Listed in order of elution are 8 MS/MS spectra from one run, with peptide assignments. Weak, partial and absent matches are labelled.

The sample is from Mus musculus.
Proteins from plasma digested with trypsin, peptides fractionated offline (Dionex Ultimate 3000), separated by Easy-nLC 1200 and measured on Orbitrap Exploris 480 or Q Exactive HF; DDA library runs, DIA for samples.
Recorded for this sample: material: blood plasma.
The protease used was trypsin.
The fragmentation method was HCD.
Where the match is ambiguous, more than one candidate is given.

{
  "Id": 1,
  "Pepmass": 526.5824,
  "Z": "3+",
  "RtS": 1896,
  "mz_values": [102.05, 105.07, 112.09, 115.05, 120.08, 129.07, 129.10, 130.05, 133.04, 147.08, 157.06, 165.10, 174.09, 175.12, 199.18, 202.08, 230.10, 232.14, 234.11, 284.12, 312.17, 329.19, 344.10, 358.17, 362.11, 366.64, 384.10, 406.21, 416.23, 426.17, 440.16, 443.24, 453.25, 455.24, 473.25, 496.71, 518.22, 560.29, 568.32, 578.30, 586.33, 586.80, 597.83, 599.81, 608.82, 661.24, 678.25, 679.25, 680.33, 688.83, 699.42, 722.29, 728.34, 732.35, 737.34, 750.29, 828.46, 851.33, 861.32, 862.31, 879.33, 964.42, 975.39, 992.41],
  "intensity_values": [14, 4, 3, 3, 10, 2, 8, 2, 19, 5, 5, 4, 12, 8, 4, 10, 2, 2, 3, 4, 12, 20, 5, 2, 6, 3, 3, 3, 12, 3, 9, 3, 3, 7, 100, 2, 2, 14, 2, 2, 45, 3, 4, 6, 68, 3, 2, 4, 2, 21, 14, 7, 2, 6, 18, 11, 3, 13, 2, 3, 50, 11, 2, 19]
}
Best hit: unknown

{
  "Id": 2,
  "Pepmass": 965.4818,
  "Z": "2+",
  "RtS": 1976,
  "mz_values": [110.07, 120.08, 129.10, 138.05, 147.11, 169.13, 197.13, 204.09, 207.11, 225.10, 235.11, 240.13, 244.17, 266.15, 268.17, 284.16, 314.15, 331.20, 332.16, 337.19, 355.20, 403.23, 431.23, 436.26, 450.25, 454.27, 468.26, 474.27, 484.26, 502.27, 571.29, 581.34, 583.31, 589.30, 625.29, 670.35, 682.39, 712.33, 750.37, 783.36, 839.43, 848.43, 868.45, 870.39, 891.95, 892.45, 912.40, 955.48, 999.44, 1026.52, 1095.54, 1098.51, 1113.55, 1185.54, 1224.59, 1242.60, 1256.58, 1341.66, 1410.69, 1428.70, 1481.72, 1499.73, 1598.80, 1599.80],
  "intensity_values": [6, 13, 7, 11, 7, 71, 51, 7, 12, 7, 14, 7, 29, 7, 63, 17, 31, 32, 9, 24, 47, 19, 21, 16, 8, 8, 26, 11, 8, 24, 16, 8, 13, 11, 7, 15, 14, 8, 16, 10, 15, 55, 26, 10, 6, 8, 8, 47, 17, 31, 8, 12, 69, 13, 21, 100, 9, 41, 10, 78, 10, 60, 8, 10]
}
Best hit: FSPVASVESASGETLHSPK, 99%
Explained intensity: 89%
Explained peaks: 147.11 (y_1 +K); 244.17 (y_2 +P); 331.20 (y_3 +S); 468.26 (y_4 +H); 581.34 (y_5 +L); 682.39 (y_6 +T); 868.45 (y_8 +GE); 955.48 (y_9 +S); 1026.52 (y_10 +A); 1113.55 (y_11 +S); 1242.60 (y_12 +E); 1341.66 (y_13 +V); 1428.70 (y_14 +S); 1499.73 (y_15 +A); 750.37 (y_15^2); 1598.80 (y_16 +V); 848.43 (y_17^2 +P); 891.95 (y_18^2 +S); 235.11 (b_2 +FS); 332.16 (b_3 +P); 431.23 (b_4 +V); 502.27 (b_5 +A); 589.30 (b_6 +S); 129.10 (y_1-18); 450.25 (y_4-18); 1095.54 (y_11-18); 1224.59 (y_12-18); 1410.69 (y_14-18); 1481.72 (y_15-18); 839.43 (y_17-18^2); 314.15 (b_3-18); 484.26 (b_5-18); 571.29 (b_6-18); 670.35 (b_7-18); 207.11 (a_2); 403.23 (a_4); 474.27 (a_5); 169.13 (PV-28 internal); 197.13 (PV internal); 225.10 (HS internal); 266.15 (SPV-18 internal); 268.17 (PVA internal); 284.16 (SPV internal); 355.20 (SPVA internal); 454.27 (PVASV internal); 583.31 (PVASVE internal); 110.07 (H immonium); 120.08 (F immonium); 892.45 (y_18^2 M+1); 1599.80 (y_16 M+1)

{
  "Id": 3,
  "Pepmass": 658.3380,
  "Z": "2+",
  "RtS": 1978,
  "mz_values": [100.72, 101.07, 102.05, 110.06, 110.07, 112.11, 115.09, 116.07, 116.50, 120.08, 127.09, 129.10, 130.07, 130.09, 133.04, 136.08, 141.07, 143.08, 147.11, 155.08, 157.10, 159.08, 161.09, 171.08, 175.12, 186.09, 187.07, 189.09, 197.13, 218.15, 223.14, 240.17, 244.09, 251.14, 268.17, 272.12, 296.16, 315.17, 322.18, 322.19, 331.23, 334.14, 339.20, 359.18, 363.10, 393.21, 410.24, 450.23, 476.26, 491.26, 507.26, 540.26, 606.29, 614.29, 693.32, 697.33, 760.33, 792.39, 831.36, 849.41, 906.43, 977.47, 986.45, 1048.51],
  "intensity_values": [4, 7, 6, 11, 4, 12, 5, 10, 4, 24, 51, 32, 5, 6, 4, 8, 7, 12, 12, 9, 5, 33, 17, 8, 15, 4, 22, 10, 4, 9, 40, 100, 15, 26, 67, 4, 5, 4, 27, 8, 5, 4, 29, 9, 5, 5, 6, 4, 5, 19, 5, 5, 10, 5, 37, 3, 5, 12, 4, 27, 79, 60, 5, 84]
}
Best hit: [Delta:H(2)C(2)]-QLAAGGVSDC[Carbamidomethyl]LAK, 75%
Explained peaks: 147.11 (y_1 +K); 218.15 (y_2 +A); 331.23 (y_3 +L); 491.26 (y_4 +C[Carbamidomethyl]); 606.29 (y_5 +D); 693.32 (y_6 +S); 792.39 (y_7 +V); 849.41 (y_8 +G); 906.43 (y_9 +G); 977.47 (y_10 +A); 1048.51 (y_11 +A); 155.08 (b_1 +[Delta:H(2)C(2)]-Q); 268.17 (b_2 +L); 339.20 (b_3 +A); 410.24 (b_4 +A); 129.10 (y_1-18); 130.09 (y_1-17); 251.14 (b_2-17); 322.18 (b_3-17); 393.21 (b_4-17); 450.23 (b_5-17); 507.26 (b_6-17); 127.09 (a_1); 240.17 (a_2); 115.09 (AA-28 internal); 143.08 (AA internal); 157.10 (GV internal); 186.09 (AGG internal); 363.10 (SDC[Carbamidomethyl] internal); 101.07 (Q immonium); 133.04 (C(cam) immonium)

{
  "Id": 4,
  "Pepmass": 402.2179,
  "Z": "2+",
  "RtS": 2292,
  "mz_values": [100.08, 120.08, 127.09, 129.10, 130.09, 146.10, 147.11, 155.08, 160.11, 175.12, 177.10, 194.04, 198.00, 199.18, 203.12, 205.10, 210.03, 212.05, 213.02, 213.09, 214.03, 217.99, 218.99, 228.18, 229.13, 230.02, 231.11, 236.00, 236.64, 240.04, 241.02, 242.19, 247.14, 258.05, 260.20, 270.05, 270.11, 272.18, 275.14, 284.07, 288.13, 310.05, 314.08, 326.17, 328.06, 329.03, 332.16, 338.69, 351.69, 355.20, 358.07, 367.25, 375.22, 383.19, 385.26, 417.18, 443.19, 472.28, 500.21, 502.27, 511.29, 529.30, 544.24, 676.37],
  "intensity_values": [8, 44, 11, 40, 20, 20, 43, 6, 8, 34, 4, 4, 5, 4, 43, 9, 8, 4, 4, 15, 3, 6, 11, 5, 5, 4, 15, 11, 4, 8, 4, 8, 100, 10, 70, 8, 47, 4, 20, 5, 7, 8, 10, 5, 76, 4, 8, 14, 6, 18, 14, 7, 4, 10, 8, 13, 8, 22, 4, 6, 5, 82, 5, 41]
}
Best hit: [Delta:H(2)C(2)]-TFGPDLK, 80%
Explained peaks: 147.11 (y_1 +K); 260.20 (y_2 +L); 375.22 (y_3 +D); 472.28 (y_4 +P); 236.64 (y_4^2); 529.30 (y_5 +G); 676.37 (y_6 +F); 338.69 (y_6^2); 275.14 (b_2 +[Delta:H(2)C(2)]-TF); 332.16 (b_3 +G); 544.24 (b_5 +PD); 129.10 (y_1-18); 130.09 (y_1-17); 242.19 (y_2-18); 511.29 (y_5-18); 100.08 (a_1); 247.14 (a_2); 127.09 (GP-28 internal); 155.08 (GP internal); 177.10 (FG-28 internal); 205.10 (FG internal); 213.09 (PD internal); 270.11 (GPD internal); 326.17 (PDL internal); 383.19 (GPDL internal); 417.18 (FGPD internal); 120.08 (F immonium)

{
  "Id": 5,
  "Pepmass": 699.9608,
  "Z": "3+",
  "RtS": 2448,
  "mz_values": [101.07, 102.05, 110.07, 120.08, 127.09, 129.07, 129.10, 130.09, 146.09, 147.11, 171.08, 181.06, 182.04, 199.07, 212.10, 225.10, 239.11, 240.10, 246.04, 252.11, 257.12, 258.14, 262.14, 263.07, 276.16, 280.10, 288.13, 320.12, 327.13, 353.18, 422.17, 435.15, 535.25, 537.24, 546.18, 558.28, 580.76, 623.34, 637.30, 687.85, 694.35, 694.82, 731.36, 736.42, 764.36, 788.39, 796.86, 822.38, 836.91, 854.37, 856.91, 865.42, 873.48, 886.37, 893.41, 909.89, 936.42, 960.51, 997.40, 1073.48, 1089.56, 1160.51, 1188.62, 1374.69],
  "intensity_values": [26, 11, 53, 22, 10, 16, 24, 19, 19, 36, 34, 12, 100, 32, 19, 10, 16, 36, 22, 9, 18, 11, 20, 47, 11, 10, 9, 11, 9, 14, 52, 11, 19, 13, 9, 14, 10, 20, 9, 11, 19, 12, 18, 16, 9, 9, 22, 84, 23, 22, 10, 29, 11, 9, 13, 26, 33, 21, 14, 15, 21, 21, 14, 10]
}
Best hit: DM[Oxidation]QDGFDISHNPW[Trp->Kynurenin]IC[Carbamidomethyl]DK, 90%
Explained intensity: 52%
Explained peaks: 147.11 (y_1 +K); 262.14 (y_2 +D); 422.17 (y_3 +C[Carbamidomethyl]); 535.25 (y_4 +I); 822.38 (y_6 +PW[Trp->Kynurenin]); 936.42 (y_7 +N); 1073.48 (y_8 +H); 537.24 (y_8^2); 1160.51 (y_9 +S); 580.76 (y_9^2); 637.30 (y_10^2 +I); 694.82 (y_11^2 +D); 796.86 (y_13^2 +GF); 854.37 (y_14^2 +D); 263.07 (b_2 +DM[Oxidation]); 129.10 (y_1-18); 130.09 (y_1-17); 909.89 (y_15-17^2); 199.07 (b_2-64); 327.13 (b_3-64); 212.10 (NP internal); 225.10 (SH internal); 252.11 (HN internal); 288.13 (PW[Trp->Kynurenin] internal); 320.12 (DGF internal); 435.15 (DGFD internal); 101.07 (Q immonium); 110.07 (H immonium); 120.08 (F immonium)

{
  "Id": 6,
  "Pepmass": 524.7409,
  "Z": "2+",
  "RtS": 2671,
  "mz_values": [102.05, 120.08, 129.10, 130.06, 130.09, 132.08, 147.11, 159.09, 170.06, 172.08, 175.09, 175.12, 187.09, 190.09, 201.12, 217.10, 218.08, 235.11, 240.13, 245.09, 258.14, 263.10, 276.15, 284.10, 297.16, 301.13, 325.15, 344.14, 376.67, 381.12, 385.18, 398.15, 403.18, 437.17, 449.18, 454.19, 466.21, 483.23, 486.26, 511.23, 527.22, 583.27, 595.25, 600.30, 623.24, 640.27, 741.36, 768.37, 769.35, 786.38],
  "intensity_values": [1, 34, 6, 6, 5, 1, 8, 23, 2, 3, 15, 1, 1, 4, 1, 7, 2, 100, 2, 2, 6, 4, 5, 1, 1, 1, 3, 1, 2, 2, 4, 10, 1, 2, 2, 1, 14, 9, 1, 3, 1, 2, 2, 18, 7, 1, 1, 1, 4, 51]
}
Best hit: DFWD[Dehydrated]NLEK, 85%
Explained intensity: 76%
Explained peaks: 147.11 (y_1 +K); 276.15 (y_2 +E); 600.30 (y_5 +D[Dehydrated]NL); 786.38 (y_6 +W); 263.10 (b_2 +DF); 449.18 (b_3 +W); 129.10 (y_1-18); 130.09 (y_1-17); 258.14 (y_2-18); 486.26 (y_4-17); 583.27 (y_5-17); 768.37 (y_6-18); 769.35 (y_6-17); 385.18 (y_6-17^2); 245.09 (b_2-18); 235.11 (a_2); 284.10 (WD[Dehydrated] internal); 325.15 (D[Dehydrated]NL internal); 398.15 (WD[Dehydrated]N internal); 454.19 (D[Dehydrated]NLE internal); 511.23 (WD[Dehydrated]NL internal); 102.05 (E immonium); 120.08 (F immonium); 159.09 (W immonium)

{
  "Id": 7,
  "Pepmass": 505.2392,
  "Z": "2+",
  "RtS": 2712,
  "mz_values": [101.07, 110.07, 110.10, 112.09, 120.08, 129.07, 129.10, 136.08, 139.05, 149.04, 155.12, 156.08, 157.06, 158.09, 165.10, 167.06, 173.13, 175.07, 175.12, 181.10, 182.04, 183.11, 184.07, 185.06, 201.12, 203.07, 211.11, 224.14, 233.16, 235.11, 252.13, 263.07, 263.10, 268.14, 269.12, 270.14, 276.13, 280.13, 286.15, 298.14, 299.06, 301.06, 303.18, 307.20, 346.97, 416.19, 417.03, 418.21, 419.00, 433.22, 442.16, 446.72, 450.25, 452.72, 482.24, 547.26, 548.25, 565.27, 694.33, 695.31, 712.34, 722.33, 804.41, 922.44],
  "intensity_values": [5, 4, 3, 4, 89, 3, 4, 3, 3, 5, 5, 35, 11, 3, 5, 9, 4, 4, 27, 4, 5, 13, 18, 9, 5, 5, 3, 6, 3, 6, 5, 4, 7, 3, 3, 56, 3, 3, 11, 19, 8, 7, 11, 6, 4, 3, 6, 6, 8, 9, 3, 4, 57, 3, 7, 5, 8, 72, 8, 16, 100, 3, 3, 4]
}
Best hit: N[Ammonia-loss]SLFDFQR, 55%
Explained peaks: 175.12 (y_1 +R); 303.18 (y_2 +Q); 450.25 (y_3 +F); 565.27 (y_4 +D); 712.34 (y_5 +F); 185.06 (b_2 +N[Ammonia-loss]S); 298.14 (b_3 +L); 158.09 (y_1-17); 286.15 (y_2-17); 433.22 (y_3-17); 547.26 (y_4-18); 548.25 (y_4-17); 694.33 (y_5-18); 695.31 (y_5-17); 280.13 (b_3-18); 157.06 (a_2); 270.14 (a_3); 173.13 (SL-28 internal); 183.11 (SL-18 internal); 201.12 (SL internal); 235.11 (FD-28 internal); 263.10 (FD internal); 276.13 (FQ internal); 101.07 (Q immonium); 112.09 (R-17 immonium); 120.08 (F immonium)

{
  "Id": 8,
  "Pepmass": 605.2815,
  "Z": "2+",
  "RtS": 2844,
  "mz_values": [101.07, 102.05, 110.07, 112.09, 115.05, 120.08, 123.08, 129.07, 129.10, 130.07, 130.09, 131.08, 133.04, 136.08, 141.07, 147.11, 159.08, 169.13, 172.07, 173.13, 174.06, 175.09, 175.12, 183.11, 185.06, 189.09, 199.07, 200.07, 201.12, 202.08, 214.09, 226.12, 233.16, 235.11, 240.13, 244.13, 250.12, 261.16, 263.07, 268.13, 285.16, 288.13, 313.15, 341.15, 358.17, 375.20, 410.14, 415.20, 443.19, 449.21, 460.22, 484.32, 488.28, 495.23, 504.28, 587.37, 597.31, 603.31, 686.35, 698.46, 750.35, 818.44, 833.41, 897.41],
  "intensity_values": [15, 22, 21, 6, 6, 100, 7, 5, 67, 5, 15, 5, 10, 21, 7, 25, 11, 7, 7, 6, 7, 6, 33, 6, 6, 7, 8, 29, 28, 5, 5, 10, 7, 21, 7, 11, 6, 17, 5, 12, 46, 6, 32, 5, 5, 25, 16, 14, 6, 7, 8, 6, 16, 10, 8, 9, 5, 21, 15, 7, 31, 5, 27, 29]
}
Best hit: [Formyl]-GNLFM[Oxidation]DINNK, 90%
Explained intensity: 58%
Explained peaks: 147.11 (y_1 +K); 261.16 (y_2 +N); 375.20 (y_3 +N); 488.28 (y_4 +I); 603.31 (y_5 +D); 750.35 (y_6 +M[Oxidation]); 897.41 (y_7 +F); 449.21 (y_7^2); 200.07 (b_2 +[Formyl]-GN); 313.15 (b_3 +L); 460.22 (b_4 +F); 129.10 (y_1-18); 130.09 (y_1-17); 244.13 (y_2-17); 358.17 (y_3-17); 686.35 (y_6-64); 833.41 (y_7-64); 443.19 (b_4-17); 172.07 (a_2); 285.16 (a_3); 263.07 (M[Oxidation]D internal); 410.14 (FM[Oxidation]D internal); 120.08 (F immonium)